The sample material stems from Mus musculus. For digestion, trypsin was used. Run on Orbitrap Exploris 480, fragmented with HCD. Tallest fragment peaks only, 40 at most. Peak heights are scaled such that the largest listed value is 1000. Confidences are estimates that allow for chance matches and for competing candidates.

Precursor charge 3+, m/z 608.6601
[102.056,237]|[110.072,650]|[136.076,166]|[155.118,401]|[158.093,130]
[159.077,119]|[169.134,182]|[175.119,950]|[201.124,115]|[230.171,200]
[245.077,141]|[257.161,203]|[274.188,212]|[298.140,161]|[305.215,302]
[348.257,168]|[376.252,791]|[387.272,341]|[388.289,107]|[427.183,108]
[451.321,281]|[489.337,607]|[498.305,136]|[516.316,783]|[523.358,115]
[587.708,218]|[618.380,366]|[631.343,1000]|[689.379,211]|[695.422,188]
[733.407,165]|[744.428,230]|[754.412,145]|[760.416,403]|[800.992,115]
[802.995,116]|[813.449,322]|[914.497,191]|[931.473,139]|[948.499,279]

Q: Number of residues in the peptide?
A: 13 residues long.

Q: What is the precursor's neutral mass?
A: Mass (neutral) 1822.958 Da, computed as (m/z − 1.00728) × 3.

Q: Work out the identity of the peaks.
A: 175.119 = y1; 274.188 = y2; 387.272 = y3; 516.316 = y4; 631.343 = y5; 744.428 = y6; 376.252 = b1; 489.337 = b2; 618.380 = b3; 158.093 = y1-NH3; 257.161 = y2-NH3; 498.305 = y4-H2O; 813.449 = y7-H2O; 914.497 = y8-CH4SO; 348.257 = a1; 201.124 = SL internal; 245.077 = DE internal; 102.056 = imm. E; 305.215 = whole tag

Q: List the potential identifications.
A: (+304.21)-ALENNM(+15.99)SLDEIVR
Match confidence: 99%
Runners-up: -

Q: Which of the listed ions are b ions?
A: b1, b2 and b3.

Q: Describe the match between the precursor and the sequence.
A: Compared with the calculated m/z (608.6546), the error amounts to +9.0 ppm.